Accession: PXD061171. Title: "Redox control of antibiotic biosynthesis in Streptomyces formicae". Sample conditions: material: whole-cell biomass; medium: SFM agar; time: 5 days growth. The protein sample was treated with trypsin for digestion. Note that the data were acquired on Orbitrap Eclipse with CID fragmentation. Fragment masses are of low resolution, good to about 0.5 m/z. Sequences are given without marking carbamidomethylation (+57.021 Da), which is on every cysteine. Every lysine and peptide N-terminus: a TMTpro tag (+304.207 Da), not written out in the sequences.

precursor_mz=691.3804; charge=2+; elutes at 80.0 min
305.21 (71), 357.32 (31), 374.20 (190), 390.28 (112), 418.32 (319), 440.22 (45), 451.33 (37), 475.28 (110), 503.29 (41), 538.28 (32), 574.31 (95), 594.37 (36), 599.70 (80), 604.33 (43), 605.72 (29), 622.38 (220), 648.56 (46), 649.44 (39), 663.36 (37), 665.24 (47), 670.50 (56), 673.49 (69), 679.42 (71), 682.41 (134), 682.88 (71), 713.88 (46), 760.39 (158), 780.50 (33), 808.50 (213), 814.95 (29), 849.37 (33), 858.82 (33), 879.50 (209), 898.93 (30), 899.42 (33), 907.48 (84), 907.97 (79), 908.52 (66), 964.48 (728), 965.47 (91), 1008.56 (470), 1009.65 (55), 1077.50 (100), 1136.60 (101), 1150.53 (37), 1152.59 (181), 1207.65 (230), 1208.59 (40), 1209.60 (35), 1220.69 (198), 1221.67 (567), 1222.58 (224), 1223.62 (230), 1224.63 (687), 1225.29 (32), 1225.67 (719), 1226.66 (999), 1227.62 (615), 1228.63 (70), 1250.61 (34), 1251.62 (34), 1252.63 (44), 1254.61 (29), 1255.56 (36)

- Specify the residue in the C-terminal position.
  Arginine (R)

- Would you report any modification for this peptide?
  No modification to report.

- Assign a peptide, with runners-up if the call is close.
  LGFWAEQAR [99%]

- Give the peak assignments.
  374.20 = y3; 390.28 = a1; 418.32 = b1; 475.28 = b2; 503.29 = y4; 574.31 = y5; 594.37 = a3; 604.33 = b3-H2O; 622.38 = b3; 682.41 = prec-H2O++; 760.39 = y6; 780.50 = a4; 808.50 = b4; 879.50 = b5; 907.48 = y7; 964.48 = y8; 965.47 = y8 M+1; 1008.56 = b6; 1009.65 = b6 M+1; 1136.60 = b7; 1207.65 = b8; 1208.59 = b8 M+1